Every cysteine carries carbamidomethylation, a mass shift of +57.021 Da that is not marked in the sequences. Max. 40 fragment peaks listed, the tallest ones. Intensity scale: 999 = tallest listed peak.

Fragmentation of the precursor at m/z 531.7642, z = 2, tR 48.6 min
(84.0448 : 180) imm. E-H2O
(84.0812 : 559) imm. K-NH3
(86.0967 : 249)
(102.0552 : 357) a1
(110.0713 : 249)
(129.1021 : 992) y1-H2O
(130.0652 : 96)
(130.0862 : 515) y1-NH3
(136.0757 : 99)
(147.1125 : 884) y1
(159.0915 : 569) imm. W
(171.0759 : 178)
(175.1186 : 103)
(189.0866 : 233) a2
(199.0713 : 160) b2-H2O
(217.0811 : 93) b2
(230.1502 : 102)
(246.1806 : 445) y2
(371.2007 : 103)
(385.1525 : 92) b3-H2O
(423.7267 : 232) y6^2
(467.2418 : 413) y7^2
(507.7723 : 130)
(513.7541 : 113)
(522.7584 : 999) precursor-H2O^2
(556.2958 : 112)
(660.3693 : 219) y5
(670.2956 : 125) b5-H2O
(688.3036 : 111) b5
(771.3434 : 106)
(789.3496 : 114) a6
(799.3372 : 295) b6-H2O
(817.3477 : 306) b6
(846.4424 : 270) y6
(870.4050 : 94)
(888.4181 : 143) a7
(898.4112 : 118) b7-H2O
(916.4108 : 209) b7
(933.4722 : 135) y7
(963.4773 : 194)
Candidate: ESWEREVK
Reliability: 99%
Modifications: none
Formula: C46H71N13O16
Theoretical neutral mass: 1061.5142 Da
Error: -0.3 ppm
Bonds covered: 6 of 7
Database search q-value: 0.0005
Source protein: NADH dehydrogenase [ubiquinone] 1 beta subcomplex subunit 9 (NDUFB9, Q9Y6M9)
Protein positions: 131-138
Taxon: Homo sapiens
Order taken from the database: E4-R5

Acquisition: The study's record names Homo sapiens and Mus musculus. For digestion, trypsin was used. Spectra from Q Exactive.